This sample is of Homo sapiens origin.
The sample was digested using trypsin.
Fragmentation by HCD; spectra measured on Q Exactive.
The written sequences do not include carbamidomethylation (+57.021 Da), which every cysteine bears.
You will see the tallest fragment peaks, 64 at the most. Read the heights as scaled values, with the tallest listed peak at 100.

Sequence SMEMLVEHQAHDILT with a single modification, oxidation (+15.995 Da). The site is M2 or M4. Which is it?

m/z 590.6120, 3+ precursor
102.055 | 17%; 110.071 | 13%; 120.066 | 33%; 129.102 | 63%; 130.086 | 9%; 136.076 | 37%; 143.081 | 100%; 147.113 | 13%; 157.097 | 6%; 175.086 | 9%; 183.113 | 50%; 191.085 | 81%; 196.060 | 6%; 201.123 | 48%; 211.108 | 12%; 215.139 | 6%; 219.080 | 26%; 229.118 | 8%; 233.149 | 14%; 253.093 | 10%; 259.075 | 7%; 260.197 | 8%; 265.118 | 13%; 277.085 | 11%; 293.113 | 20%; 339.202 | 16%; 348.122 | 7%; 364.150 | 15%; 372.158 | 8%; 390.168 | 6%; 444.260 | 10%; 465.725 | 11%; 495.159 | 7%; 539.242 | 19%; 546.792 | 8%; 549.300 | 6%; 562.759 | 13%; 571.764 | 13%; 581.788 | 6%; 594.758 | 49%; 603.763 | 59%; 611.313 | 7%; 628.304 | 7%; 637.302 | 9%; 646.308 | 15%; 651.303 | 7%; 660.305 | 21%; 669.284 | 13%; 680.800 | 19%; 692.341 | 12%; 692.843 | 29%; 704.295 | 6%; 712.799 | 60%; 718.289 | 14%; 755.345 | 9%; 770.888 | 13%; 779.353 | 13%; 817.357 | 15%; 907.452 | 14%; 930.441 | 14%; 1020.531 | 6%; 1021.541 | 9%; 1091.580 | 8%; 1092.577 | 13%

Judged by b2 at 219.080 and b3 at 348.122, the fit is to M4 and not to M2. Assigned site M4: SMEM(ox)LVEHQAHDILT.

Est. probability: 0.99
Fragment annotation:
m/z 102.055: y1-H2O
m/z 110.071: imm. H
m/z 120.066: y1
m/z 191.085: a2
m/z 215.139: y2-H2O
m/z 219.080: b2
m/z 233.149: y2
m/z 348.122: b3
m/z 372.158: internal-EM(ox)L-H2O
m/z 390.168: internal-EM(ox)L
m/z 495.159: b4
m/z 712.799: b12(2+)